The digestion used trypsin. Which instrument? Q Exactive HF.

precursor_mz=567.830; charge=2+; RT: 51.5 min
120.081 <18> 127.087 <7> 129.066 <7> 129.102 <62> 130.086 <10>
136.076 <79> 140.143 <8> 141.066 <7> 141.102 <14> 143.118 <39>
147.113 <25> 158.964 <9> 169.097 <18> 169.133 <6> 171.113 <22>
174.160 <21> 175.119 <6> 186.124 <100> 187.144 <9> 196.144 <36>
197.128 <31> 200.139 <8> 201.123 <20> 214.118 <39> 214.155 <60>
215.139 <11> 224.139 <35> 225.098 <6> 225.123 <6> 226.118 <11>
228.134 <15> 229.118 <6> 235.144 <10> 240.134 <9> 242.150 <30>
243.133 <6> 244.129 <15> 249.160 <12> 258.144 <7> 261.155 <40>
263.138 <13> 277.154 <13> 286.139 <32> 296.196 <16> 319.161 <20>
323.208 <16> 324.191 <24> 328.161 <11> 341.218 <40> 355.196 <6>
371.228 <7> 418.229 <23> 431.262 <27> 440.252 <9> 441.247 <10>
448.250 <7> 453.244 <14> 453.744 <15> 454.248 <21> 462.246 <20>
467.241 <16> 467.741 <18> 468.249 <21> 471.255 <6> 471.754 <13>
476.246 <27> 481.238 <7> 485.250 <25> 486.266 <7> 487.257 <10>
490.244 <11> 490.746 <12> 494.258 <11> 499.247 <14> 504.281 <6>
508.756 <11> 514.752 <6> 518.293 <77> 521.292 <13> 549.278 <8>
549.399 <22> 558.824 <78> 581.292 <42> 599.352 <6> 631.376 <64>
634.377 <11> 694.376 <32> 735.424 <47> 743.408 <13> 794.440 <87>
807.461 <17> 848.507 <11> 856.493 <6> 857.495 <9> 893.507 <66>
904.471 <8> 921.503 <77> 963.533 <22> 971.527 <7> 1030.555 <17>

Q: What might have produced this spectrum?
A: QLVYLSGLNK (0.99)

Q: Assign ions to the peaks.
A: 147.113 -> y1 | 261.155 -> y2 | 431.262 -> y4 | 518.293 -> y5 | 631.376 -> y6 | 794.440 -> y7 | 893.507 -> y8 | 242.150 -> b2 | 341.218 -> b3 | 504.281 -> b4 | 129.102 -> y1-H2O | 130.086 -> y1-NH3 | 244.129 -> y2-NH3 | 224.139 -> b2-H2O | 225.123 -> b2-NH3 | 323.208 -> b3-H2O | 324.191 -> b3-NH3 | 486.266 -> b4-H2O | 487.257 -> b4-NH3 | 599.352 -> b5-H2O | 743.408 -> b7-H2O | 856.493 -> b8-H2O | 971.527 -> b9-NH3 | 214.155 -> a2 | 558.824 -> precursor-H2O(2+) | 240.134 -> int LSG-H2O | 258.144 -> int LSG | 371.228 -> int LSGL | 136.076 -> immonium Y
Probably mixed in: NVNLIYVGDK/2 at m/z 567.81, with 214.118 -> b2 | 319.161 -> y3 | 328.161 -> b3 | 418.229 -> y4 | 441.247 -> b4 | 581.292 -> y5 | 694.376 -> y6 | 807.461 -> y7 | 921.503 -> y8